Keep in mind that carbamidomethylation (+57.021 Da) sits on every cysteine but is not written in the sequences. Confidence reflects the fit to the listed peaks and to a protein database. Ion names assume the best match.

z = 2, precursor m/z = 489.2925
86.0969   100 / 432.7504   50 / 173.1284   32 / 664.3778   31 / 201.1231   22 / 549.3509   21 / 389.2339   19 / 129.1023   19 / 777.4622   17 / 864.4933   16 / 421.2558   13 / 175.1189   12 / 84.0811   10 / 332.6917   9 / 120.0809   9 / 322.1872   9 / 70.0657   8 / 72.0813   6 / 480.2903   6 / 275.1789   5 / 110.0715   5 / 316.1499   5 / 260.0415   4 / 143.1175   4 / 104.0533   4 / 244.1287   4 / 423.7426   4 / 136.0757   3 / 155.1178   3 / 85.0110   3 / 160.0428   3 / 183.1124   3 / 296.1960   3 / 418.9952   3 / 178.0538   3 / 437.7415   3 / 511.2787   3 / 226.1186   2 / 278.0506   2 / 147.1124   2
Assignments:
- y1 +R, 175.12
- y2 +F, 322.19
- y3 +V, 421.26
- y4 +K, 549.35
- y4++, 275.18
- y5 +D, 664.38
- y5++, 332.69
- y6 +L, 777.46
- y6++, 389.23
- y7 +S, 864.49
- y7++, 432.75
- b2 +LS, 201.12
- y7-H2O++, 423.74
- b2-H2O, 183.11
- b3-H2O, 296.20
- a2, 173.13
- parent-H2O++, 480.29
- int DK, 244.13
- int SLD, 316.15
- imm. V, 72.08
- imm. K-NH3, 84.08
- imm. L/I, 86.10
- imm. F, 120.08
Peptide: LSLDKVFR
Posterior probability: 99%
Alternatives: none in contention
PTMs: none; Formula: C45H76N12O12; Matched intensity: 84%; Bonds covered: 7 of 7; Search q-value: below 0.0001; Measured neutral mass: 976.570 Da; Order not fixed by the main ion series: none

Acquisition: Species listed for the study: Homo sapiens and Mus musculus. Proteins were cut into peptides with trypsin. Data were collected on Q Exactive.